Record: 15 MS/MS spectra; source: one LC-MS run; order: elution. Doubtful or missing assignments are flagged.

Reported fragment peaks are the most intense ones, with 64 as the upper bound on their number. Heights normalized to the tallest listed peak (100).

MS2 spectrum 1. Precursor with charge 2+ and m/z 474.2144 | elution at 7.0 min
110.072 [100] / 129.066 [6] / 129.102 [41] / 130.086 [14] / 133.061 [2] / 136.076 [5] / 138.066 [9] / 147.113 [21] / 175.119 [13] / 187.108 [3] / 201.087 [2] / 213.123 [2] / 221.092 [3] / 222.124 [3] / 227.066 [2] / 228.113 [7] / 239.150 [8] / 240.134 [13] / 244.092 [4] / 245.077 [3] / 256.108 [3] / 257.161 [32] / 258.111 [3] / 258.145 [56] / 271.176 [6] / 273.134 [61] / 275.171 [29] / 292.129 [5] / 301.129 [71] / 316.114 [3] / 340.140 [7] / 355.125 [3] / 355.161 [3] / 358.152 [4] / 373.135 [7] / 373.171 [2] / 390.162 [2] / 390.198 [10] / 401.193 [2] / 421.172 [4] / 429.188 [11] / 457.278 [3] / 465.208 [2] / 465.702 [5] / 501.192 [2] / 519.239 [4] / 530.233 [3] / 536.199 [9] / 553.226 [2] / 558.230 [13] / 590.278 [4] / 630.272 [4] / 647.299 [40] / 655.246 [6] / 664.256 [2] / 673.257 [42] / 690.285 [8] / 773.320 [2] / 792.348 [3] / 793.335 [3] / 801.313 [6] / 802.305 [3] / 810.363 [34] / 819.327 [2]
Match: HYGAEDQK
Match confidence: 0.99
Matched intensity: 86%; Species: Phaffia rhodozyma
Assignments:
147.11	y1
275.17	y2
390.20	y3
519.24	y4
590.28	y5
647.30	y6
810.36	y7
301.13	b2
358.15	b3
429.19	b4
558.23	b5
673.26	b6
801.31	b7
129.10	y1-H2O
130.09	y1-NH3
257.16	y2-H2O
258.15	y2-NH3
373.17	y3-NH3
630.27	y6-NH3
792.35	y7-H2O
793.34	y7-NH3
340.14	b3-H2O
655.25	b6-H2O
273.13	a2
401.19	a4
530.23	a5
773.32	a7
465.21	precursor-H2O^2
465.70	precursor-NH3^2
129.07	int. GA
201.09	int. AE
221.09	int. YG
227.07	int. ED-H2O
244.09	int. DQ
245.08	int. ED
292.13	int. YGA
316.11	int. AED
355.13	int. EDQ-H2O
373.14	int. EDQ
421.17	int. YGAE
110.07	imm. H
136.08	imm. Y

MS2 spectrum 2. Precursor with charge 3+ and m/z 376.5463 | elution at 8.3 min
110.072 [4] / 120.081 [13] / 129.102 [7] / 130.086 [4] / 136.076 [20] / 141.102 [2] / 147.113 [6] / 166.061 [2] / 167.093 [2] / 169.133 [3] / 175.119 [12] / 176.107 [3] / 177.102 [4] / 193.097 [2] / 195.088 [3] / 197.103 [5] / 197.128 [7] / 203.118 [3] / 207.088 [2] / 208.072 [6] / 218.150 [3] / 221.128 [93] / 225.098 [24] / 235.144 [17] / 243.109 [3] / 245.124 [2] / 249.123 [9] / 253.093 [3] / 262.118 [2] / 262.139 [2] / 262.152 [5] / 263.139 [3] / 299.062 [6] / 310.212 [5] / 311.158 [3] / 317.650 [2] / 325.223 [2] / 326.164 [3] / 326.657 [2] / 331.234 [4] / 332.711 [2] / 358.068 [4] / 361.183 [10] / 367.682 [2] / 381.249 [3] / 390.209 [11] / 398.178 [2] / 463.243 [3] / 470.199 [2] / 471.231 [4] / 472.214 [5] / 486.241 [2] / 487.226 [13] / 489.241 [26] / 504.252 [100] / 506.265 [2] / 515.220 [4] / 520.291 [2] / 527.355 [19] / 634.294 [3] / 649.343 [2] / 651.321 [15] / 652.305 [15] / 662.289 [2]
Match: no peptide assigned

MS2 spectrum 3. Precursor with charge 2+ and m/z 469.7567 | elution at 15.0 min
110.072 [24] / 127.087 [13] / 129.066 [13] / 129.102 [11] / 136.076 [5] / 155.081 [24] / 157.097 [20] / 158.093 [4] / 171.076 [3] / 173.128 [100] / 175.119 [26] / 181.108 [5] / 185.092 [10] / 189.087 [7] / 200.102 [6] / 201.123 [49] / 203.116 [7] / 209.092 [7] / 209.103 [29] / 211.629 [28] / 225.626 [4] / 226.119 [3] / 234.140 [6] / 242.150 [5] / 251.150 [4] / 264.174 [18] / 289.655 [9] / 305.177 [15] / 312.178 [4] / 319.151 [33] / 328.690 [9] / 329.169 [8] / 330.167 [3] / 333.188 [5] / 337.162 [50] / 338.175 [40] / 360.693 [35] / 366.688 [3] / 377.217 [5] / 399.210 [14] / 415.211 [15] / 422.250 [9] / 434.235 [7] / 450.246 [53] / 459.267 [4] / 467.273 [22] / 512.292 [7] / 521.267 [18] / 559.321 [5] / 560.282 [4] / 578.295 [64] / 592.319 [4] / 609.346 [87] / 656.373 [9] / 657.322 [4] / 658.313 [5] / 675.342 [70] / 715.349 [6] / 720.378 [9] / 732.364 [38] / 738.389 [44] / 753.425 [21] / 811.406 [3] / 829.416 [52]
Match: TVEPLSHR
Match confidence: 0.99
Matched intensity: 35%; Species: Phaffia rhodozyma
Assignments:
175.12	y1
312.18	y2
399.21	y3
512.29	y4
609.35	y5
305.18	y5^2
738.39	y6
201.12	b2
330.17	b3
158.09	y1-NH3
592.32	y5-NH3
720.38	y6-H2O
360.69	y6-H2O^2
173.13	a2
110.07	imm. H

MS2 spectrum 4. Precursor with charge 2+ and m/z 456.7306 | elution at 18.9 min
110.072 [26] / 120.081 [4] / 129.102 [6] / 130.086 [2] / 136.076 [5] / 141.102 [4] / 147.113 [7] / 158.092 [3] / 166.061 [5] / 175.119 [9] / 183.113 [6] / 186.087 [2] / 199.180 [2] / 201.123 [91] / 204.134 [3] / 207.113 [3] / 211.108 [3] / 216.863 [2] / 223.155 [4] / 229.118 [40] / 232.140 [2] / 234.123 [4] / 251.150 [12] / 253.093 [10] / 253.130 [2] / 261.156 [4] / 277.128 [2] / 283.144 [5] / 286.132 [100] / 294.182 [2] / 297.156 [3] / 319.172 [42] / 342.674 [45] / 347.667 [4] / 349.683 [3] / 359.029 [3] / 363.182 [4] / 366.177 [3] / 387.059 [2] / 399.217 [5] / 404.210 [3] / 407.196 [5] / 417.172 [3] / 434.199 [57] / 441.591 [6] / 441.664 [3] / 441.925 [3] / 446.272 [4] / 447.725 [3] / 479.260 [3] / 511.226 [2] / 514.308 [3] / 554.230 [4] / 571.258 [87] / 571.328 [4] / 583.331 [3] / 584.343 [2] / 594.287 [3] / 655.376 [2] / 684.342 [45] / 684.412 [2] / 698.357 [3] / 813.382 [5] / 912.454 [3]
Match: DIIHDSGR
Match confidence: 0.99
Matched intensity: 81%; Species: Phaffia rhodozyma
Assignments:
175.12	y1
232.14	y2
319.17	y3
434.20	y4
571.26	y5
286.13	y5^2
684.34	y6
342.67	y6^2
399.22	y7^2
229.12	b2
479.26	b4
594.29	b5
158.09	y1-NH3
417.17	y4-NH3
554.23	y5-NH3
277.13	y5-H2O^2
211.11	b2-H2O
201.12	a2
447.73	precursor-H2O^2
912.45	precursor
223.16	int. IH-CO
251.15	int. IH
253.09	int. HD
366.18	int. IHD
110.07	imm. H

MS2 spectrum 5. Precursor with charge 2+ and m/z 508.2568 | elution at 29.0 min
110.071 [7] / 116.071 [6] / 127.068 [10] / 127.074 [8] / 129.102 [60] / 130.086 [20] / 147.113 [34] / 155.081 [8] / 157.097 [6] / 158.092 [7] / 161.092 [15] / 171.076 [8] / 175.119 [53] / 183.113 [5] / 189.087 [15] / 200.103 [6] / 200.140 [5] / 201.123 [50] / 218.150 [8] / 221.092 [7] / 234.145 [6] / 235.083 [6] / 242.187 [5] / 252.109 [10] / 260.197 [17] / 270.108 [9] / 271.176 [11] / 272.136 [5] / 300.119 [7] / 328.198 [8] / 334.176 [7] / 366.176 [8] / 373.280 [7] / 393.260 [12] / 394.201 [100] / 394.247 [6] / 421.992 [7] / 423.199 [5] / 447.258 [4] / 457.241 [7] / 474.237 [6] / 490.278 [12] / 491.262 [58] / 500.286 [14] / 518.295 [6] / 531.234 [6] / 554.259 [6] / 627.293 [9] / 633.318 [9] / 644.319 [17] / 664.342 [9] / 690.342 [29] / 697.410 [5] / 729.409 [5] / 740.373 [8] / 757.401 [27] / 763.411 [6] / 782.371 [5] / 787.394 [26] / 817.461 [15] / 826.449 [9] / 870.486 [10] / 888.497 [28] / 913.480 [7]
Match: DLPGDAAAASK
Match confidence: 0.99
Matched intensity: 41%; Species: Phaffia rhodozyma
Assignments:
147.11	y1
234.15	y2
447.26	y5
518.30	y6
633.32	y7
690.34	y8
787.39	y9
394.20	y9^2
782.37	b9
129.10	y1-H2O
130.09	y1-NH3
500.29	y6-H2O
201.12	a2
270.11	int. PGD
Likely co-fragmented peptide: KAC(+57.02)NGLLLK, charge 2, m/z 508.80; its peaks: b2 200.14, y2 260.20, y3 373.28, b5 531.23, b6 644.32, b7 757.40, y7 817.46, b8 870.49, y8 888.50

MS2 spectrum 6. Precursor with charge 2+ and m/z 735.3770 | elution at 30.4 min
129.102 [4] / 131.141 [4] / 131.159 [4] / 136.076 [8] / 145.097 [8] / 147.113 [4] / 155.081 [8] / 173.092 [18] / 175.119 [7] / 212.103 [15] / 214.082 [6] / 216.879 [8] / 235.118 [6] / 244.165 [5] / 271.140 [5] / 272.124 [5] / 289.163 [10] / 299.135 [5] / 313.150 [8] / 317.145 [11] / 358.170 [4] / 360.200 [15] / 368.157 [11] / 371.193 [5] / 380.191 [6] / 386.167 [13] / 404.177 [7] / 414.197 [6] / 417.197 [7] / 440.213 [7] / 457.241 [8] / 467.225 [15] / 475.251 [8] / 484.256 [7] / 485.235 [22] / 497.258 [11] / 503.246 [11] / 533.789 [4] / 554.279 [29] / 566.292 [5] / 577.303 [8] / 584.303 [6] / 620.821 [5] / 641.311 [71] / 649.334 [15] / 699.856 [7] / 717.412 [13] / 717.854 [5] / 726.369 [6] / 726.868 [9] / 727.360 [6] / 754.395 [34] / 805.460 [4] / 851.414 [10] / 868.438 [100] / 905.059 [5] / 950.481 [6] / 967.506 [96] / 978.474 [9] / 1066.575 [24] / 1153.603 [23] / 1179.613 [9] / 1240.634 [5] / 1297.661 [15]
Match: ATGSSVVNLSGHANR
Match confidence: 0.99
Matched intensity: 77%; Species: Phaffia rhodozyma
Assignments:
175.12	y1
289.16	y2
360.20	y3
497.26	y4
554.28	y5
641.31	y6
754.40	y7
868.44	y8
967.51	y9
484.26	y9^2
1066.58	y10
533.79	y10^2
1153.60	y11
577.30	y11^2
1240.63	y12
620.82	y12^2
1297.66	y13
649.33	y13^2
699.86	y14^2
173.09	b2
317.15	b4
404.18	b5
503.25	b6
851.41	y8-NH3
950.48	y9-NH3
475.25	y9-H2O^2
155.08	b2-H2O
212.10	b3-H2O
299.14	b4-H2O
386.17	b5-H2O
485.24	b6-H2O
584.30	b7-H2O
145.10	a2
726.37	precursor-H2O^2
726.87	precursor-NH3^2

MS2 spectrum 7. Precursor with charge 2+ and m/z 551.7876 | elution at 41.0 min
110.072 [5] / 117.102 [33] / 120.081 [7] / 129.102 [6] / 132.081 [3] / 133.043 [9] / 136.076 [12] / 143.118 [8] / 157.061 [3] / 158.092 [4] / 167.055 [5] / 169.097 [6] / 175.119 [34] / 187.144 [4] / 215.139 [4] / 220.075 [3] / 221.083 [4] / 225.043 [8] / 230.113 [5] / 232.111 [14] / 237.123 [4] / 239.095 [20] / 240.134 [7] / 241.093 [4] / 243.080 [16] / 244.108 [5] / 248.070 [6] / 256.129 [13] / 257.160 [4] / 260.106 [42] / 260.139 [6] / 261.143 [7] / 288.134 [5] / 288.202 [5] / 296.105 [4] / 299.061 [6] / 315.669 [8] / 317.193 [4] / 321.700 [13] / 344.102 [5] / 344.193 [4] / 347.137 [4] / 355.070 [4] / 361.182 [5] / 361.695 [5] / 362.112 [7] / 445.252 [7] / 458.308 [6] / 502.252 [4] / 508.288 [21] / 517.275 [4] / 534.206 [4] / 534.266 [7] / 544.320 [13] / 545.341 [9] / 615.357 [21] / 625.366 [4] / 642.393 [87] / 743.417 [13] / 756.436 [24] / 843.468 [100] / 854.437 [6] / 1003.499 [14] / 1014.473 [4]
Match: VC(+57.02)SNPSGLIR
Match confidence: 0.99
Matched intensity: 53%; Species: Phaffia rhodozyma
Assignments:
175.12	y1
288.20	y2
458.31	y4
545.34	y5
642.39	y6
321.70	y6^2
756.44	y7
843.47	y8
1003.50	y9
502.25	y9^2
260.11	b2
347.14	b3
158.09	y1-NH3
625.37	y6-NH3
232.11	a2
220.08	int. C(+57.02)S-CO
248.07	int. C(+57.02)S
344.10	int. C(+57.02)SN-H2O
362.11	int. C(+57.02)SN
133.04	imm. C(cam)
Likely co-fragmented peptide: GSITQAVQAAR, charge 2, m/z 551.30; its peaks: y3 317.19, y4 445.25, y5 544.32, y6 615.36, y7 743.42

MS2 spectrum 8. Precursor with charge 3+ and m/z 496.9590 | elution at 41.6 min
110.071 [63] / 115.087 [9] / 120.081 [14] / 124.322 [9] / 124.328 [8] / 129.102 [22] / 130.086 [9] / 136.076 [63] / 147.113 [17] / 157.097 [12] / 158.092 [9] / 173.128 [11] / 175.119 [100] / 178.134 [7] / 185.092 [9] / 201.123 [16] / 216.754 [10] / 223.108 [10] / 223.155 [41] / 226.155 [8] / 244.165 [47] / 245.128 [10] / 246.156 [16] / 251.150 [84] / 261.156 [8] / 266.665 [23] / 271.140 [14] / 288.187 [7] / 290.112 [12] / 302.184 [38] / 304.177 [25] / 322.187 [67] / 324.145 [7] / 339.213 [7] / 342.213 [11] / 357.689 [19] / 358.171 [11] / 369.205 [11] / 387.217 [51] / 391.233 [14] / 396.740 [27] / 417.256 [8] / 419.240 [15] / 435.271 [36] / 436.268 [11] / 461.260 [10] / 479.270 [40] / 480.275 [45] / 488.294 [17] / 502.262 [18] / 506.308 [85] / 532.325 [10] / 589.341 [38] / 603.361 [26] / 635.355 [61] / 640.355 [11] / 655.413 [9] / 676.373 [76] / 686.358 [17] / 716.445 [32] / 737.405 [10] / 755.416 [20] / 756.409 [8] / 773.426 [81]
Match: ALHIAPLPSTAK(+114.04)R
Match confidence: 0.99
Matched intensity: 58%
Assignments:
175.12	y1
417.26	y2
488.29	y3
589.34	y4
676.37	y5
773.43	y6
387.22	y6^2
322.19	b3
435.27	b4
506.31	b5
603.36	b6
302.18	b6^2
716.45	b7
158.09	y1-NH3
755.42	y6-H2O
304.18	b3-H2O
157.10	int. PS-CO
185.09	int. PS
223.16	int. LH-CO
251.15	int. LH
419.24	int. HIAP
502.26	int. STAK(+114.04)
110.07	imm. H

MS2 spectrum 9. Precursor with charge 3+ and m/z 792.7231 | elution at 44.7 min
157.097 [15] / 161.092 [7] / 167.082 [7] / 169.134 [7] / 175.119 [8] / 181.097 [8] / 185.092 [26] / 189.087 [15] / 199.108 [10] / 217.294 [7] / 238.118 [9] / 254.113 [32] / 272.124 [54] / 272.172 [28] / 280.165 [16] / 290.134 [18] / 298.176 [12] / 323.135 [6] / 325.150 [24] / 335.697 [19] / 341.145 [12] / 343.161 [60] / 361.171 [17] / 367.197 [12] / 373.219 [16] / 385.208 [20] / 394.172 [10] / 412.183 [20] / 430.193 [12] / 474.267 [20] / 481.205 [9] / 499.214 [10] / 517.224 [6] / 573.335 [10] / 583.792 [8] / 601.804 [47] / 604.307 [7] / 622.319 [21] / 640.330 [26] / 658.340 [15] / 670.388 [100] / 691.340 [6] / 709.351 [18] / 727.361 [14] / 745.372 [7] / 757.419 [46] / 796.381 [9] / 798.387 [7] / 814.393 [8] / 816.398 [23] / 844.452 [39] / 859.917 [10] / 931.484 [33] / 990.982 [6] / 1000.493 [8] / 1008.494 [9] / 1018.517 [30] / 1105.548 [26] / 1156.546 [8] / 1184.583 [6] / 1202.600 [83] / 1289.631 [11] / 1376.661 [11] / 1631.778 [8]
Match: TSTAPTVSPSASSPSSSSSPVTTPR
Match confidence: 0.99
Matched intensity: 79%; Species: Phaffia rhodozyma
Assignments:
175.12	y1
272.17	y2
373.22	y3
474.27	y4
573.34	y5
670.39	y6
335.70	y6^2
757.42	y7
844.45	y8
931.48	y9
1018.52	y10
1105.55	y11
1202.60	y12
601.80	y12^2
1289.63	y13
1376.66	y14
1631.78	y17
816.40	y17^2
859.92	y18^2
1008.49	y21^2
189.09	b2
290.13	b3
361.17	b4
658.34	b7
745.37	b8
1000.49	b11
1184.58	y12-H2O
272.12	b3-H2O
343.16	b4-H2O
640.33	b7-H2O
727.36	b8-H2O
1156.55	b13-H2O
161.09	a2
157.10	int. SP-CO
167.08	int. SP-H2O
181.10	int. PT-H2O
185.09	int. SP
199.11	int. PT
280.17	int. PTV-H2O
298.18	int. PTV
385.21	int. PTVS
430.19	int. PSASS

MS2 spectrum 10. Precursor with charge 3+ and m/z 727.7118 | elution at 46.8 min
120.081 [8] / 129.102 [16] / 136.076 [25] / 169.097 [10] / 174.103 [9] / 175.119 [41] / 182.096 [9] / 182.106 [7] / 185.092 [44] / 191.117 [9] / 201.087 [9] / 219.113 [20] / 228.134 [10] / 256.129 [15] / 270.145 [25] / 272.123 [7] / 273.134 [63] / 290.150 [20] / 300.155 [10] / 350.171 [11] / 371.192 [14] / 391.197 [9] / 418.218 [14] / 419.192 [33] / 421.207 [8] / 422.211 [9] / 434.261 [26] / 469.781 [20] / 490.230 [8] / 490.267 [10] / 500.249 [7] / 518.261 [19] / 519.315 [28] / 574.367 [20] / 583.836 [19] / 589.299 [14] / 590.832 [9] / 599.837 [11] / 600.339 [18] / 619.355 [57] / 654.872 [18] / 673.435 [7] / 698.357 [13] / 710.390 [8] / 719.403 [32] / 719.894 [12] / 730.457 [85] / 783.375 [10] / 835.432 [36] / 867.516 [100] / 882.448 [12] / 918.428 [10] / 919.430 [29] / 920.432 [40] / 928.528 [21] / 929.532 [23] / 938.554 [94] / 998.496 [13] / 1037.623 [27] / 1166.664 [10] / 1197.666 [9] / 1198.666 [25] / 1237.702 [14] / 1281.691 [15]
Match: VKQELQETVQYPVEHPEK
Match confidence: 0.60
Alternatives: anything else (confidence 0.40)
Assignments:
835.43	y7
418.22	y7^2
998.50	y8
129.10	y1-H2O
783.38	y13-H2O^2
136.08	imm. Y

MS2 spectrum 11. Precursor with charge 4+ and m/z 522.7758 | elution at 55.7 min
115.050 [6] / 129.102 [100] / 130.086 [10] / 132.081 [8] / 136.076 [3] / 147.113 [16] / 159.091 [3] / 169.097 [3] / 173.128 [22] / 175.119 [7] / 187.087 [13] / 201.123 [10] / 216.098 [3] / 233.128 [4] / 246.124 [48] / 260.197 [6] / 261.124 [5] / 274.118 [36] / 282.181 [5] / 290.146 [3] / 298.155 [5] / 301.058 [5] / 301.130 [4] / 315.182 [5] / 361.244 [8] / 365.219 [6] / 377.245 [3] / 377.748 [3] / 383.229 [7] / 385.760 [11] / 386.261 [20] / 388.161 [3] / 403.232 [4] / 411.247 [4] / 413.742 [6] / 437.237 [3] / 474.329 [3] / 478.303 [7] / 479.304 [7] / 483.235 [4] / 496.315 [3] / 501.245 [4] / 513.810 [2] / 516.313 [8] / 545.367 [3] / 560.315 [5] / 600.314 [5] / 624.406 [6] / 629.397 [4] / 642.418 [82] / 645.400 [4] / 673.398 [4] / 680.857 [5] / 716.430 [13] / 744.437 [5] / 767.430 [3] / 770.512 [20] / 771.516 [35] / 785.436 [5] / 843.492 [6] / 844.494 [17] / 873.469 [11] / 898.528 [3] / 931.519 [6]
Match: YHSIVQPYVQPHLDHVR
Match confidence: 0.90
Matched intensity: 8%; Species: Phaffia rhodozyma
Assignments:
175.12	y1
411.25	y3
873.47	y7
437.24	y7^2
680.86	y11^2
301.13	b2
388.16	b3
501.25	b4
600.31	b5
483.24	b4-H2O
136.08	imm. Y
Likely co-fragmented peptide: SWKPAITIK, charge 2, m/z 522.32; its peaks: y1 147.11, y2 260.20, b2 274.12, y3 361.24, y4 474.33, y5 545.37, y6 642.42, y7 770.51

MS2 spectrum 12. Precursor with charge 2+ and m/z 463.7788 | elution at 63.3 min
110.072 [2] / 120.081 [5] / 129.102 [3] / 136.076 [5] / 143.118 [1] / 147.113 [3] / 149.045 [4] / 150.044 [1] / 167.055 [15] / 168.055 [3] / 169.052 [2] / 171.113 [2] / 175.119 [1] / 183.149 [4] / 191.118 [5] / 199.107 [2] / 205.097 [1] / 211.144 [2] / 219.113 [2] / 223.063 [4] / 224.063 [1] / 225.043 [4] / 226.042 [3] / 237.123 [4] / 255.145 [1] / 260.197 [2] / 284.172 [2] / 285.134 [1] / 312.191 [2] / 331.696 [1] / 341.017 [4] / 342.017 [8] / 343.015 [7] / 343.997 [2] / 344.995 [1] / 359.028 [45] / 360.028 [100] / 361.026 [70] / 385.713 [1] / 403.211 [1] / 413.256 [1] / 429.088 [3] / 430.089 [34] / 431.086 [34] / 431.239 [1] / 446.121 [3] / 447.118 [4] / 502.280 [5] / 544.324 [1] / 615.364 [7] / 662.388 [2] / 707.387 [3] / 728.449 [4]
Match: TPIIVMPR
Match confidence: 0.90
Matched intensity: 6%; Species: Phaffia rhodozyma
Assignments:
175.12	y1
403.21	y3
502.28	y4
615.36	y5
728.45	y6
413.26	y7^2
199.11	b2
312.19	b3
255.15	y2-NH3
171.11	a2

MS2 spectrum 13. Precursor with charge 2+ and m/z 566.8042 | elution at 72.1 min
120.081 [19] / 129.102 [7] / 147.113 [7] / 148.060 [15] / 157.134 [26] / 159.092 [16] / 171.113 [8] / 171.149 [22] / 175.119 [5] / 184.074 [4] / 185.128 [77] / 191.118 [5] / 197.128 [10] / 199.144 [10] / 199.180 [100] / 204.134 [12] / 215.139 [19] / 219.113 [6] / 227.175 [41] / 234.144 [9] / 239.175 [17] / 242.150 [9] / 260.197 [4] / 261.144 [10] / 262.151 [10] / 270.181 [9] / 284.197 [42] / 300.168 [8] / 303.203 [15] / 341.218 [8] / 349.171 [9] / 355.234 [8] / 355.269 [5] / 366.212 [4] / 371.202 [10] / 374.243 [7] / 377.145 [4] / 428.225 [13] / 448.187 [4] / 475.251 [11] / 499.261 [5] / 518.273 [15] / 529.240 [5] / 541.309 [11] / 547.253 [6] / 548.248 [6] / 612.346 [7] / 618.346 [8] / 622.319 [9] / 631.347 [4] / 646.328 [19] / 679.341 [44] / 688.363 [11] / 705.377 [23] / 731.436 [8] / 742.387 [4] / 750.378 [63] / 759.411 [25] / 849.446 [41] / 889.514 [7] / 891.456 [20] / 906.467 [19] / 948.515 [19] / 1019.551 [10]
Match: GAIWSVAVDSK
Match confidence: 0.90
Matched intensity: 12%; Species: Phaffia rhodozyma
Assignments:
147.11	y1
234.14	y2
349.17	y3
618.35	y6
705.38	y7
891.46	y8
242.15	b3
428.23	b4
129.10	y1-H2O
159.09	imm. W

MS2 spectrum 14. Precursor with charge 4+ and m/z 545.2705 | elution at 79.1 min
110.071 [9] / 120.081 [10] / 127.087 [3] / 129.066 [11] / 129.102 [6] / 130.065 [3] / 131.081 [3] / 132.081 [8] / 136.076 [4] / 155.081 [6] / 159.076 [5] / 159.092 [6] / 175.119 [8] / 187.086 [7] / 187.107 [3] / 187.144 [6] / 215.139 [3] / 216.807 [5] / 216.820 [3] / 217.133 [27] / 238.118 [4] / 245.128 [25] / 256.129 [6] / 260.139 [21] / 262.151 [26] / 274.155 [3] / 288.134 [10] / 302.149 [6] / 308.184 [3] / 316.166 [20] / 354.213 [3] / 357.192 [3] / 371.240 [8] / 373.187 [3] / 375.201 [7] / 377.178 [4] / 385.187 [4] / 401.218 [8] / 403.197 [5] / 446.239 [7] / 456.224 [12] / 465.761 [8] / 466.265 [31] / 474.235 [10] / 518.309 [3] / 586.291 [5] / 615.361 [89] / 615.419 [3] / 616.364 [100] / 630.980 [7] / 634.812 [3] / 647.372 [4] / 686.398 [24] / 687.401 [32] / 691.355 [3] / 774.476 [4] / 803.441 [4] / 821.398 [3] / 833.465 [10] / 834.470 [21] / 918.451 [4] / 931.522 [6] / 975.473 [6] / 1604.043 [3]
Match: TWADVSHLVGHGPTETLDSR
Match confidence: 0.90
Matched intensity: 16%; Species: Phaffia rhodozyma
Assignments:
175.12	y1
262.15	y2
377.18	y3
821.40	y7
918.45	y8
975.47	y9
634.81	y12^2
691.36	y13^2
630.98	y18^3
288.13	b2
260.14	a2
110.07	imm. H
159.09	imm. W
Likely co-fragmented peptide: TGPFAPFPVR, charge 2, m/z 544.80; its peaks: b2 159.08, b3 256.13, y3 371.24, b4 403.20, b5 474.24, y4 518.31, y5 615.36, y6 686.40, y7 833.47

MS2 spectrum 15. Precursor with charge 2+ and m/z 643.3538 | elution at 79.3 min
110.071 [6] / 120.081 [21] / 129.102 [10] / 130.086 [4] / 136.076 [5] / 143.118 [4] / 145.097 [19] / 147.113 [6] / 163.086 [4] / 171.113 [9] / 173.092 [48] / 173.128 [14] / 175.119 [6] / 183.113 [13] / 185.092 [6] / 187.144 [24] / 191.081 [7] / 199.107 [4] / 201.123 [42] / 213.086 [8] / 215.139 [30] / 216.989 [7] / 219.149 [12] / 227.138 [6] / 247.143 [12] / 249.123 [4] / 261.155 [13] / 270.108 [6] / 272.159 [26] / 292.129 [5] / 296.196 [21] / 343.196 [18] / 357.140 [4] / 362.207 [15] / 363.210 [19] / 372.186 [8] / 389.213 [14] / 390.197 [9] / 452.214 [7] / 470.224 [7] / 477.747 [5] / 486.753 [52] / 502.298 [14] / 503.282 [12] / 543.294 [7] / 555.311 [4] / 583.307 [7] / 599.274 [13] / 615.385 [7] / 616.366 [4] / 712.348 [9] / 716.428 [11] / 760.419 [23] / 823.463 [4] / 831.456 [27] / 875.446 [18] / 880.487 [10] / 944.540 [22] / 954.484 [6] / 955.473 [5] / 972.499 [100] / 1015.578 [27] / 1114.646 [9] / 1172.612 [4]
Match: ISIPDGSILENK
Match confidence: 0.99
Matched intensity: 48%; Species: Phaffia rhodozyma
Assignments:
147.11	y1
261.16	y2
390.20	y3
503.28	y4
616.37	y5
760.42	y7
875.45	y8
972.50	y9
486.75	y9^2
543.29	y10^2
1172.61	y11
201.12	b2
583.31	b6
129.10	y1-H2O
130.09	y1-NH3
372.19	y3-H2O
343.20	y6-H2O^2
954.48	y9-H2O
955.47	y9-NH3
477.75	y9-H2O^2
183.11	b2-H2O
296.20	b3-H2O
173.13	a2
555.31	a6
185.09	int. PD-CO
213.09	int. PD
270.11	int. PDG
357.14	int. PDGS
470.22	int. PDGSI

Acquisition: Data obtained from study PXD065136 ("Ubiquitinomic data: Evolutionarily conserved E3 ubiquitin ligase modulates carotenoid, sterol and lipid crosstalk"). Origin (species): Phaffia rhodozyma. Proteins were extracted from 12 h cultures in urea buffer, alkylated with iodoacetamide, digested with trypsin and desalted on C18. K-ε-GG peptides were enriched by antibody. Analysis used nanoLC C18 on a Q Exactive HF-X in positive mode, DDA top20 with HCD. Experimental condition: strain: CBS 6938; genotype: wild type; material: cells; time: 12 h culture; extract: K-ε-GG ubiquitin remnant peptide enrichment. Digestion was done with trypsin. Fragmentation: HCD; instrument: Q Exactive HF-X.